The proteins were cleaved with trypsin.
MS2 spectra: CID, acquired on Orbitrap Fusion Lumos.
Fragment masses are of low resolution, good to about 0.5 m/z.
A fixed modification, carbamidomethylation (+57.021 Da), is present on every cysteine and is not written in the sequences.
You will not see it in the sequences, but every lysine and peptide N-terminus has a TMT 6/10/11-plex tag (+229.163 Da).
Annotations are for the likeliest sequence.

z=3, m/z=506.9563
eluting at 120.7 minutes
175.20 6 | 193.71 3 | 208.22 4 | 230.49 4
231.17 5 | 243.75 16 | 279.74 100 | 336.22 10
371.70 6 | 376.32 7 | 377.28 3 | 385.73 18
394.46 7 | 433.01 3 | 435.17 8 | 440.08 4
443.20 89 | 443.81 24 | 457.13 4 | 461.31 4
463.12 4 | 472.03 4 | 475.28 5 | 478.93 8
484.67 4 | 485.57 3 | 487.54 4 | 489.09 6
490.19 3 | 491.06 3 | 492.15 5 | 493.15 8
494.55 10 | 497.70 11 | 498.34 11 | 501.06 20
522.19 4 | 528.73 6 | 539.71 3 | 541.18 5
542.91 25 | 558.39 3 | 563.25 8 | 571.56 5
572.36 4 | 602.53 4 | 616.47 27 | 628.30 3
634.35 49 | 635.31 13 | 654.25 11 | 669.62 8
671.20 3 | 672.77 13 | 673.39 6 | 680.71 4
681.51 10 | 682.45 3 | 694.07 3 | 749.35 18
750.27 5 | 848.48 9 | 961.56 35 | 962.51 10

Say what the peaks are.
ion	m/z
y1	175.20
b3(2+)	279.74
b4(2+)	336.22
b5(2+)	385.73
y3	435.17
b6(2+) or b2	443.20
b7(2+)	478.93
precursor-H2O(3+)	501.06
b8(2+)	542.91
y4	563.25
b9(2+)	616.47
y5	634.35
y5+i	635.31
b4-NH3	654.25
b10(2+)	672.77
y6	749.35
y6+i	750.27
y7	848.48
y8	961.56
y8+i	962.51

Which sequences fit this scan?
RGDIVDAQFLR - 99%

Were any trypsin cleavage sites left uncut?
1 left uncut: after R1.

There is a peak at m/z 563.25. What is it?
At m/z 563.25 the ion is y4, which denotes the last 4 residues (QFLR), charge 1+.